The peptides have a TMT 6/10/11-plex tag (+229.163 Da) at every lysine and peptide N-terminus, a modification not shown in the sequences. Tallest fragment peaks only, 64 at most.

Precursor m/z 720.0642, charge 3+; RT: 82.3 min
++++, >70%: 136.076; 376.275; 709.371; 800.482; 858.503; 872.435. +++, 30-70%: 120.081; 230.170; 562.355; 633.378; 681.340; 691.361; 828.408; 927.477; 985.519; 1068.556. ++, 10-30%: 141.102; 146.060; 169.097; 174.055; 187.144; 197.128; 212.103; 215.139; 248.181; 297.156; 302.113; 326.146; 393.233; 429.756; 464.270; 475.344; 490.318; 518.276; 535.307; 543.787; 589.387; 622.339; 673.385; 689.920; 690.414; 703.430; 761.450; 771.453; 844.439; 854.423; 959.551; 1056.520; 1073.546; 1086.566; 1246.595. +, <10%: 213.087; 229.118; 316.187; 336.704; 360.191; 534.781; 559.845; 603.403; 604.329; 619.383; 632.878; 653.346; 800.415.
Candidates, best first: {"YAASSYLTLTPAQWK": "99%"}
Mods: only the fixed ones; Formula: C96[13C]8H158N20[15N]2O27; Calculated monoisotopic mass: 2157.1876 Da; Error: -7.8 ppm; Matched intensity: 61%; Backbone bonds with an ion: 14 of 14; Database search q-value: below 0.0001; Organism: Equus caballus; Observed mass: 2157.171 Da; Order not shown by the fragments: none
Ion assignments:
y5	858.503
y1	376.275
Y immonium	136.076
b6	872.435
b5	709.371
whole tag	230.170
y2	562.355
b8-H2O	1068.556
b5-H2O	691.361
b7	985.519
y3	690.414
y4	761.450
b6-H2O	854.423
b4	622.339
b8	1086.566
internal-LT	215.139
internal-PAQ	297.156
a6	844.439
y6	959.551
b3	535.307
internal-PA	169.097
internal-LT-CO	187.144
internal-PA-CO	141.102
internal-LT-H2O	197.128
b1	393.233
b2	464.270
y5 2+	429.756
y3-NH3	673.385
internal-TLT	316.187
b4-H2O	604.329
Likely also present: NSSYFVEWIPNNVK, charge 3, m/z 719.05; its peaks: y2 475.344, b3 518.276, y3 589.387, b4 681.340, y4 703.430, y5 800.482, b5 828.408, b6 927.477, b7 1056.520

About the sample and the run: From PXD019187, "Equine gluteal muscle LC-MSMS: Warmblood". The analysed material came from Equus caballus. Sample conditions: strain: Warmblood; material: gluteus medius muscle; mixed groups: myofibrillar myopathy and control horses in one TMT10 set; extract: RIPA buffer protein extract, tryptic peptides. For digestion, trypsin was used. Mass spectrometer: Q Exactive HF.